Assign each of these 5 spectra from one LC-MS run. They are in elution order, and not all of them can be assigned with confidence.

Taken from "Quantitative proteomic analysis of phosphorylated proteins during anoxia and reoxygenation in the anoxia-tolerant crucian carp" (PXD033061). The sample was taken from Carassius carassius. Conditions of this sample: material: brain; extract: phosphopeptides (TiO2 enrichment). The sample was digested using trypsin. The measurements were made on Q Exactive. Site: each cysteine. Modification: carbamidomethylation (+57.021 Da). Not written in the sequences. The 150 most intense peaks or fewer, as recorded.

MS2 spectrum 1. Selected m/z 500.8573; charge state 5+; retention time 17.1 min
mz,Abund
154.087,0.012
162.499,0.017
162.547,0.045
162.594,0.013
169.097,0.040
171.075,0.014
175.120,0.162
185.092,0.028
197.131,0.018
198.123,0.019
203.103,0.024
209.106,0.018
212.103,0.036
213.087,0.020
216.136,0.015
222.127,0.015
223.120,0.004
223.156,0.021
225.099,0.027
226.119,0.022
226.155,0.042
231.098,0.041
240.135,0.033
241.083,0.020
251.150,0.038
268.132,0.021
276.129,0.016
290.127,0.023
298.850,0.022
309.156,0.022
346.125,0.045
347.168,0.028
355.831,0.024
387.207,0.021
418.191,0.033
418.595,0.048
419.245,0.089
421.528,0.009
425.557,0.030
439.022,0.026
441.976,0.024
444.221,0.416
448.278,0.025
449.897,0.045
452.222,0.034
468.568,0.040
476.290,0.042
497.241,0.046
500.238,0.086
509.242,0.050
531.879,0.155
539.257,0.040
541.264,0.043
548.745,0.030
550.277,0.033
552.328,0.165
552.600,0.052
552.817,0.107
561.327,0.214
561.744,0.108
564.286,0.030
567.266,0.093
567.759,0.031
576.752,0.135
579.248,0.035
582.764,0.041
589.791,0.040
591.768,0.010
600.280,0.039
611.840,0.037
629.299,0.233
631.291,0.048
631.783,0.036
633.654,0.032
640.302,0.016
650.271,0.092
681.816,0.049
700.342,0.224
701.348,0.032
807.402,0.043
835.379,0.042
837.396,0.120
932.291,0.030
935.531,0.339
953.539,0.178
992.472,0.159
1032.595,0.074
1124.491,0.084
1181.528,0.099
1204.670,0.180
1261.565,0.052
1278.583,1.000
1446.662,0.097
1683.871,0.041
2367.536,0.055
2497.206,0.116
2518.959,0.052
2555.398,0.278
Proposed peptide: EKKKPDGVAPATPNTEHAGQPGDR
P(correct): 90%
Molecular formula: C105H170N34O37
Calculated mass: 2499.2466 Da
Measured neutral mass: 2499.250 Da
Fragment annotation: internal-AP = 169.10, y1 = 175.12, internal-PD-CO = 185.09, internal-QP-CO = 198.12, internal-TE-CO = 203.10, internal-HA = 209.11, internal-PN = 212.10, internal-PD = 213.09, internal-QP = 226.12, internal-KP = 226.16, internal-TE = 231.10, b2-H2O = 240.14, y3 = 347.17, y4 = 444.22, b11++ = 561.33, internal-PNTEH = 579.25, y11-NH3++ = 582.76, b12++ = 611.84, y6 = 629.30, y12-NH3++ = 631.29, y13-NH3++ = 681.82, y7 = 700.34, y7 isotope = 701.35, y8 = 837.40, b9-H2O = 935.53, b9 = 953.54, b10-H2O = 1032.60, y11 = 1181.53, b12-H2O = 1204.67, y12-NH3 = 1261.57, y12 = 1278.58

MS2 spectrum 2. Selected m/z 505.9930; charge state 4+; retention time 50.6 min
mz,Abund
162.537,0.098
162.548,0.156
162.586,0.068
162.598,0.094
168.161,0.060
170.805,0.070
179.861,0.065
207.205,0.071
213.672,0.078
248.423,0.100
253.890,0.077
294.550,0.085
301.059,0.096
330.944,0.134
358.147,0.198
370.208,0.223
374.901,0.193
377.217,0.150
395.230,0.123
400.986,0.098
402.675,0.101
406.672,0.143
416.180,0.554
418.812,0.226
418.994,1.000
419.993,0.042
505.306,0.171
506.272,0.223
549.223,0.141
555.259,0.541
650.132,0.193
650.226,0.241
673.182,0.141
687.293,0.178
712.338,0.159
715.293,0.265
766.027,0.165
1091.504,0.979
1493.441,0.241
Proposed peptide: HSESHHPPLSLSSLTS(ph)PK
P(correct): 45%
Other contenders: HSESHHPPLSLSSLT(ph)SPK - 5%; none of these - 50%
The doubt is over which residue is modified.
Measured neutral mass: 2019.943 Da
Fragment annotation for the first candidate: b6++ = 358.15, internal-PPLS = 395.23, b7++ = 406.67, b10++ = 555.26, a6 = 687.29, y6 = 712.34, b6 = 715.29, b10-H2O = 1091.50

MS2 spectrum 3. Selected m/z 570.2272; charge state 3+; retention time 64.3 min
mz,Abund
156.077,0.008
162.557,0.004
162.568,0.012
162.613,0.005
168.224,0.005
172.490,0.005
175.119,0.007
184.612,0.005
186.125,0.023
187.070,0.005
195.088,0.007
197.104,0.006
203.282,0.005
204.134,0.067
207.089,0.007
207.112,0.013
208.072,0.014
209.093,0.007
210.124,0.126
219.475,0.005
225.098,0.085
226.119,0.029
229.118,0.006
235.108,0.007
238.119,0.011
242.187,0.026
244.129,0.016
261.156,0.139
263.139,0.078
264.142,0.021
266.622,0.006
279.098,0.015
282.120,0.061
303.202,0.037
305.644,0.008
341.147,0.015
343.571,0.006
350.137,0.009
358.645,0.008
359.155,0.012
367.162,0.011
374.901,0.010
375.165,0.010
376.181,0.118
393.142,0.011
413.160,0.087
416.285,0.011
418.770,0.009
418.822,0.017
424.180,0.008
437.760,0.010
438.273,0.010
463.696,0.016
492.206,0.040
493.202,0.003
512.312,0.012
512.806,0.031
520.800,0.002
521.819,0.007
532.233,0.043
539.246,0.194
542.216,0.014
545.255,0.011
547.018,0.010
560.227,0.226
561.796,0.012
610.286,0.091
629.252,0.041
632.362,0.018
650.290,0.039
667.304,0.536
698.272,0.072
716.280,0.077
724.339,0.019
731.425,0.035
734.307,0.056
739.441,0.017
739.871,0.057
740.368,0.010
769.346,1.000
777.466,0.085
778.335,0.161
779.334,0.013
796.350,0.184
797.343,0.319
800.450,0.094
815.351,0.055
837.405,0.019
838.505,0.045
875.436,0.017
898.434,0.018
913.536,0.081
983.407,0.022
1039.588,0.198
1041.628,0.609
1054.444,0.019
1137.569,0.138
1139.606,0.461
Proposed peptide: SHGMFS(ph)SVEGAYDNK
P(correct): 50%
Other contenders: SHGMFSS(ph)VEGAYDNK - 50%
The doubt is over which residue is modified.
Measured neutral mass: 1707.660 Da
Fragment annotation for the first candidate: a2 = 197.10, b2-H2O = 207.09, b2 = 225.10, y2-NH3 = 244.13, y2 = 261.16, b3 = 282.12, y5++ = 305.64, internal-AYD = 350.14, b7-H3PO4++ = 358.65, y3-NH3 = 359.16, y3 = 376.18, internal-YDN = 393.14, b4 = 413.16, a5 = 532.23, y4 = 539.25, b5-H2O = 542.22, b5 = 560.23, y5 = 610.29, b6-H3PO4 = 629.25, y6 = 667.30, b7-H3PO4 = 716.28, y7-H2O = 778.34, y7-H2O isotope = 779.33, y7 = 796.35, b8-H3PO4 = 815.35

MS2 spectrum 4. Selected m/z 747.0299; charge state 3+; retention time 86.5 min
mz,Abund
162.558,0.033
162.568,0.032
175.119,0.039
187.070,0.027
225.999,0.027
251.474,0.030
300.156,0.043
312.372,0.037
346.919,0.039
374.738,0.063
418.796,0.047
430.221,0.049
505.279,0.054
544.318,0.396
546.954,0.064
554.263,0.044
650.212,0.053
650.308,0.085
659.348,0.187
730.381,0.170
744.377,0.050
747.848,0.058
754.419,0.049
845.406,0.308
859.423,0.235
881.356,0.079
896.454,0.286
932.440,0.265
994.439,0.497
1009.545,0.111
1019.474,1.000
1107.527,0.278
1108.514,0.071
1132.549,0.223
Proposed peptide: KHYGS(ph)VELLISSDADGAIQR
P(correct): 98%
Molecular formula: C93H152N27O35P
Calculated mass: 2238.0682 Da
Measured neutral mass: 2238.068 Da
Fragment annotation: y1 = 175.12, internal-DA = 187.07, b9-H3PO4++ = 505.28, y5 = 544.32, b9++ = 554.26, y6 = 659.35, y7 = 730.38, y14++ = 744.38, y8 = 845.41, b7 = 881.36, b8-H3PO4 = 896.45, y9 = 932.44, b8 = 994.44, b9-H3PO4 = 1009.55, y10 = 1019.47, b9 = 1107.53, y11 = 1132.55

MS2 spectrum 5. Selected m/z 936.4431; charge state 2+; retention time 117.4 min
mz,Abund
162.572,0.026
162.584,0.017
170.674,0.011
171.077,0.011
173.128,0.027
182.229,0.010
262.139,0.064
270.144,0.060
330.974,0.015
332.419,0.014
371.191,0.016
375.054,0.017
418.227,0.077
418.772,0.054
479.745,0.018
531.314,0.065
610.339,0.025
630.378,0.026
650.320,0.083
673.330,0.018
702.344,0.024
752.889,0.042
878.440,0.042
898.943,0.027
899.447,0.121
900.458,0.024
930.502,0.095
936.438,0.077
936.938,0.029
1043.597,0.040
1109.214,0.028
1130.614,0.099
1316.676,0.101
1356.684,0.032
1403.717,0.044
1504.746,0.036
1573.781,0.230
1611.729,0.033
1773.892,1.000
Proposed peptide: SLS(ph)TSGESLYHVLGVDK
P(correct): 70%
Other contenders: S(ph)LSTSGESLYHVLGVDK - 30%
The doubt is over which residue is modified.
Measured neutral mass: 1870.872 Da
Fragment annotation for the first candidate: a2 = 173.13, y2 = 262.14, b3-H3PO4 = 270.14, b4-H3PO4 = 371.19, y4 = 418.23, y5 = 531.31, y6 = 630.38, y12-NH3++ = 650.32, y14++ = 752.89, y8 = 930.50, prec++ = 936.44, prec++ isotope = 936.94, y9 = 1043.60, y10 = 1130.61, y12 = 1316.68, b13-H3PO4 = 1356.68, y13 = 1403.72, y14 = 1504.75, y15-H3PO4 = 1573.78